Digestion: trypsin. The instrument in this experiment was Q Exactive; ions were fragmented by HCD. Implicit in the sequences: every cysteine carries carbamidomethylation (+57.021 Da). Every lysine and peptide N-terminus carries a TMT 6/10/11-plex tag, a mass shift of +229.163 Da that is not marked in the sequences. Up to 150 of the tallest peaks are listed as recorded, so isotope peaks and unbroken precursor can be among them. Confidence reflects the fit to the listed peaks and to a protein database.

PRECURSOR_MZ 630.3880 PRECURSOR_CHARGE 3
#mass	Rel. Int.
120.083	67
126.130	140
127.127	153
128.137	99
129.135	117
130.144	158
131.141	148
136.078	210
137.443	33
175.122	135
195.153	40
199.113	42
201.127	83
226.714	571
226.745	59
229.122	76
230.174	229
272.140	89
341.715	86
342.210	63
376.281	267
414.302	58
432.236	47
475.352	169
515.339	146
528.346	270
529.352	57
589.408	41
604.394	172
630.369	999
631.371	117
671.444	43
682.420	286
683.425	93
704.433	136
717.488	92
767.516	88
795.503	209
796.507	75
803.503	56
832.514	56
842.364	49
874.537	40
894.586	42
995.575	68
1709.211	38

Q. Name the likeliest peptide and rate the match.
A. ALNPGLVYDIEVK (99%)

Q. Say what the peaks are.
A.
mz,ion
126.130,reporter ion
127.127,reporter ion
128.137,reporter ion
129.135,reporter ion
130.144,reporter ion
131.141,reporter ion
136.078,immonium Y
201.127,int DI-28
229.122,int DI
230.174,whole tag
342.210,int IEV
376.281,y1
414.302,b2
475.352,y2
528.346,b3
529.352,b3 isotope
604.394,y3
682.420,b5
683.425,b5 isotope
717.488,y4
767.516,a6
795.503,b6
796.507,b6 isotope
832.514,y5
894.586,b7
995.575,y6
Probably co-isolated: FVIDVANTMKPTP (3+, m/z 631.04): b3 589.408, y4 671.444, b4 704.433, b5 803.503, b6 874.537